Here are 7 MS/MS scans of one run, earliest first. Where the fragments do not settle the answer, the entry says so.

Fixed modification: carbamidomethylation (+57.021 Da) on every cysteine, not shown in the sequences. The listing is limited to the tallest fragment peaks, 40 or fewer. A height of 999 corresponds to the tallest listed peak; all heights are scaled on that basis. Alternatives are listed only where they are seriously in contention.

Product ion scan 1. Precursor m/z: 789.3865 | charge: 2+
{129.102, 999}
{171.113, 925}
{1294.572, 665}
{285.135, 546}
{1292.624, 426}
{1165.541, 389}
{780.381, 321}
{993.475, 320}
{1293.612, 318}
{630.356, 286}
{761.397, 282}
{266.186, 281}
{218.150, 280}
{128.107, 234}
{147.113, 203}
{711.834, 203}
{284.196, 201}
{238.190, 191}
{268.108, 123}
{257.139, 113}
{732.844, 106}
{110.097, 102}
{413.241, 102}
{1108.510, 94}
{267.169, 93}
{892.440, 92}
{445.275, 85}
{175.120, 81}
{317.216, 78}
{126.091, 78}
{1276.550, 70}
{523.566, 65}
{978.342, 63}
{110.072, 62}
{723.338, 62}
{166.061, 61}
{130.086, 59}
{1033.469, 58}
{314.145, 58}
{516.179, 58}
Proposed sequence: (+42.01)-LKEGDTMMGQQVAK (confidence 0.85); alternatively anything else (confidence 0.15)
Molecular formula: C65H112N18O23S2 | Precursor error: -0.3 ppm | Residues whose order the peaks leave open: G9-Q10
What each peak is: y1 147.11, y2 218.15, y3 317.22, y4 445.28, y6 630.36, y7 761.40, y8 892.44, y9 993.48, y10 1108.51, y11 1165.54, y12 1294.57, y13^2+ 711.83, b2 284.20, b3 413.24, y1-18 129.10, y1-17 130.09, y12-18 1276.55, b2-18 266.19, b2-17 267.17, a1 128.11, prec-18^2+ 780.38, int. VA 171.11, int. GQQ 314.15

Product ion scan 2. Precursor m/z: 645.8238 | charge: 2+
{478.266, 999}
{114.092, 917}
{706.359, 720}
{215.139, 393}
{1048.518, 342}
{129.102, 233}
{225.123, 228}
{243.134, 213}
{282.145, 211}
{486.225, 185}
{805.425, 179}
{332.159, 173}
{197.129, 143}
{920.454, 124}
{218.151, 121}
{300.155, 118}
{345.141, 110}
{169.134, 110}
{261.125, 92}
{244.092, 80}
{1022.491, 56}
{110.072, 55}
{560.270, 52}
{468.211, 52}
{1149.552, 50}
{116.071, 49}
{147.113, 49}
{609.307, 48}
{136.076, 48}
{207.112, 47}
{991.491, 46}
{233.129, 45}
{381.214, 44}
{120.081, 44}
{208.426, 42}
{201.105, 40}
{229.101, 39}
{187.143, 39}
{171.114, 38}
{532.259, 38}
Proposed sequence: (+42.01)-VTGADVPMPYAK (confidence 0.85); alternatively anything else (confidence 0.15)
Molecular formula: C58H91N13O18S | Precursor error: +0.4 ppm | Residues whose order the peaks leave open: none
What each peak is: y1 147.11, y2 218.15, y3 381.21, y4 478.27, y5 609.31, y6 706.36, y7 805.43, y8 920.45, y9 991.49, y10 1048.52, y11 1149.55, b2 243.13, b3 300.16, b5 486.23, y1-18 129.10, b2-18 225.12, b3-18 282.15, b5-18 468.21, a1 114.09, a2 215.14, int. VP-28 169.13, int. VP 197.13, int. PM-28 201.11, int. PM 229.10, int. PY-28 233.13, int. GAD 244.09, int. PY 261.13, int. PYA 332.16, int. TGAD 345.14, imm Y 136.08

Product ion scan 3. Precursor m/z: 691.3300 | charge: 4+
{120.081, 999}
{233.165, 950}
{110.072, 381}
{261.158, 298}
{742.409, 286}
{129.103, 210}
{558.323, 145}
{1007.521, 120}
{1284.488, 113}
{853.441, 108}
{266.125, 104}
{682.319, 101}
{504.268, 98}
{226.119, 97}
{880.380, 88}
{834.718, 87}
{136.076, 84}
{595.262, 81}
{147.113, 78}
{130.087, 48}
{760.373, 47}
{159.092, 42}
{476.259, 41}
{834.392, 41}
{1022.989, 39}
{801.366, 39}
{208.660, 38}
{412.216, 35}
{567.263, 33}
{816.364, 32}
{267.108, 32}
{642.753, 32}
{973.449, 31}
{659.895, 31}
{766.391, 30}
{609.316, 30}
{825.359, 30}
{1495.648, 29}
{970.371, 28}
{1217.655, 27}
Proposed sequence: FIVDGWHEMDAENPLHQPSPSLNK via the M+1 peak (confidence 0.75); alternatively FIVDGWHEMDAEN(+0.98)PLHQPSPSLNK (confidence 0.05); alternatively anything else (confidence 0.20)
What each peak is, assuming the first: y1 147.11, y5 558.32, y7 742.41, y9 1007.52, y9^2+ 504.27, y11 1217.66, y14^2+ 766.39, y21^3+ 801.37, b2 261.16, b22^3+ 834.39, y1-18 129.10, y1-17 130.09, y8-17 853.44, a2 233.17, int. QP 226.12, int. HQ 266.13, int. HE 267.11, int. PSLN 412.22, int. PLHQ 476.26, imm H 110.07, imm F 120.08, imm W 159.09

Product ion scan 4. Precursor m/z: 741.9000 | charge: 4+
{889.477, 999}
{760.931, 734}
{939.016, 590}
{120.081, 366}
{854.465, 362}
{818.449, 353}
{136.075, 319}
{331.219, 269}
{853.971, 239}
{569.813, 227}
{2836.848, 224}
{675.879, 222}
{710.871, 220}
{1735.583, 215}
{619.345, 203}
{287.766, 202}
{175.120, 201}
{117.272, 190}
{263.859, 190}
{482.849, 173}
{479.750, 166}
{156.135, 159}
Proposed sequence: EVPISNGSGFVVAADGLIVTNAHVVADRR via the M+1 peak (confidence 0.65); alternatively EVPISN(+0.98)GSGFVVAADGLIVTNAHVVADRR (confidence 0.25)
What each peak is, assuming the first: y1 175.12, y2 331.22, y10^2+ 569.81, y11^2+ 619.35, y12^2+ 675.88, y14^2+ 760.93, y15^2+ 818.45, y16^2+ 853.97, y17^2+ 889.48, y18^2+ 939.02, imm F 120.08

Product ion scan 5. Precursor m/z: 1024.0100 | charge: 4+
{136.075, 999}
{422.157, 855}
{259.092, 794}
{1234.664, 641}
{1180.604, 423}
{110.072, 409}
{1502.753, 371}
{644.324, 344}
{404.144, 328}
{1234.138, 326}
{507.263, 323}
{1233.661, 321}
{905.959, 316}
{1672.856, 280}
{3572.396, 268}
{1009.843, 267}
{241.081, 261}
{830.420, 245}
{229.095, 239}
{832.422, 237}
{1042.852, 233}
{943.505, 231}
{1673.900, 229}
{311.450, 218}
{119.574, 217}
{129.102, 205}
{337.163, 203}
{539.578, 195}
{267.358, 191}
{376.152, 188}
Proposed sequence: EEYMLNNAVGSCQKPYVALIHGITMGGGVGLSVHGQFR via the M+3 peak (confidence 0.40); alternatively EEYMLNN(+0.98)AVGSCQKPYVALIHGITMGGGVGLSVHGQFR via the M+2 peak (confidence 0.10); alternatively EEYMLN(+0.98)NAVGSCQKPYVALIHGITMGGGVGLSVHGQFR via the M+2 peak (confidence 0.10); alternatively anything else (confidence 0.40)
What each peak is, assuming the first: y4 507.26, y5 644.32, y7 830.42, y8 943.51, y15 1502.75, y17 1672.86, y24^2+ 1233.66, b2 259.09, b3 422.16, b2-18 241.08, b3-18 404.14, int. NN 229.10, imm H 110.07, imm Y 136.08

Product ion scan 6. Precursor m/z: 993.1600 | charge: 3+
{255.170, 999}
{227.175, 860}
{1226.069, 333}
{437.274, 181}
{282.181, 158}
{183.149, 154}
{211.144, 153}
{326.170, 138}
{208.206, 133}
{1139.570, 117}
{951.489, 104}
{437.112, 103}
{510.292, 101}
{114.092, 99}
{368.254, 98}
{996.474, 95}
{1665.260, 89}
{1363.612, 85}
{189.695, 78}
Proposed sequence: LLALNPDAVELFKKANAM(+15.99)LDEDEDER via the M+2 peak (confidence 0.40); alternatively LLALN(+0.98)PDAVELFKKANAM(+15.99)LDEDEDER via the M+1 peak (confidence 0.15); alternatively anything else (confidence 0.45)
What each peak is, assuming the first: y21^2+ 1226.07, b2 227.18

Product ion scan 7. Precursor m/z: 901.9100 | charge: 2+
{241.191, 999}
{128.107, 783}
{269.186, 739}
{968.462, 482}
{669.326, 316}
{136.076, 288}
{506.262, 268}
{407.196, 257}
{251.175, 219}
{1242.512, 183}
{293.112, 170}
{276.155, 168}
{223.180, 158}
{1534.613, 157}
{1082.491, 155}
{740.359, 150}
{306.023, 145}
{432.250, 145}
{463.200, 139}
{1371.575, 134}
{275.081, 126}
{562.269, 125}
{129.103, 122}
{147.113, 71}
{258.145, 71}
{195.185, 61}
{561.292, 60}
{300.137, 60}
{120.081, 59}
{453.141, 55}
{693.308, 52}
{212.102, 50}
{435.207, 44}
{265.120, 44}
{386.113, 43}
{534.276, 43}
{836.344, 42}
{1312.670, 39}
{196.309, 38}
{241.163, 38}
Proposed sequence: (+42.01)-LLYECNPMAYVMEK (confidence 0.80); alternatively anything else (confidence 0.20)
What each peak is: y1 147.11, y2 276.16, y3 407.20, y4 506.26, y5 669.33, y6 740.36, y8 968.46, y9 1082.49, y10 1242.51, y11 1371.58, y12 1534.61, b2 269.19, b3 432.25, b4 561.29, y1-18 129.10, y2-18 258.15, b2-18 251.18, a1 128.11, a2 241.19, int. NP 212.10, int. YE-28 265.12, int. CN 275.08, int. YE 293.11, int. PMA 300.14, int. YEC 453.14, int. PMAY 463.20, int. PMAYV 562.27, int. PMAYVM 693.31, imm Y 136.08

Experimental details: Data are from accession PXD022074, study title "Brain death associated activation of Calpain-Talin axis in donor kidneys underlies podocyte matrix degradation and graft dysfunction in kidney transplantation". The sample originates from Homo sapiens. Conditions of this sample: run type: fraction series; material: kidney cortex biopsy, pooled; fraction: gel slice 16. Protease: trypsin. The peptides were measured on Q Exactive HF.